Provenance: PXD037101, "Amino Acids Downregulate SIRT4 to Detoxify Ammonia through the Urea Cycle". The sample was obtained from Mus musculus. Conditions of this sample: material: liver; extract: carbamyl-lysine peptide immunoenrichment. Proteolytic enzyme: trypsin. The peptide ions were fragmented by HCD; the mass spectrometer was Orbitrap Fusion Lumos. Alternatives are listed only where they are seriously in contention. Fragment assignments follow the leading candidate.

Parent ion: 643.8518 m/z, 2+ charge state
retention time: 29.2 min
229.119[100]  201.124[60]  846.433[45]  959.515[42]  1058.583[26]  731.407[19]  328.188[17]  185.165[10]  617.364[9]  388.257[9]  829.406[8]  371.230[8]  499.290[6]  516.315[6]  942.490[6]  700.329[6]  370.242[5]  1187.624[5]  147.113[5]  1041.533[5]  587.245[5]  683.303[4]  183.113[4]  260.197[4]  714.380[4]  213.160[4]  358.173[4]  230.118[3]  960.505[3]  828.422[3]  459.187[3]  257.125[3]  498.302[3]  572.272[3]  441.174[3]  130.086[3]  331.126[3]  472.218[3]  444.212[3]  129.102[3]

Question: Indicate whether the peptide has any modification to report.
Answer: No modification to report.

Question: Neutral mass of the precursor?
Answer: Evaluating 2 × (m/z − 1.00728) gives 1285.689 Da.

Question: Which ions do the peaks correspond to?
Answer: 129.102 y1-H2O; 130.086 y1-NH3; 147.113 y1; 185.165 int. VL-CO; 201.124 a2; 213.160 int. VL; 229.119 b2; 257.125 int. QQ; 260.197 y2; 328.188 b3; 331.126 int. DNT; 358.173 int. TQQ; 371.230 y3-NH3; 388.257 y3; 444.212 int. LDNT; 459.187 int. DNTQ; 472.218 int. NTQQ; 498.302 y4-H2O; 499.290 y4-NH3; 516.315 y4; 617.364 y5; 714.380 y6-NH3; 731.407 y6; 828.422 y7-H2O; 829.406 y7-NH3; 846.433 y7; 942.490 y8-NH3; 959.515 y8; 1058.583 y9; 1187.624 y10

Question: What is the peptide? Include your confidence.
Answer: VEVLDNTQQLK
Confidence: 0.99

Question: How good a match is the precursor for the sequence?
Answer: The calculated m/z equals 643.8512; accordingly, the error equals +1.0 ppm.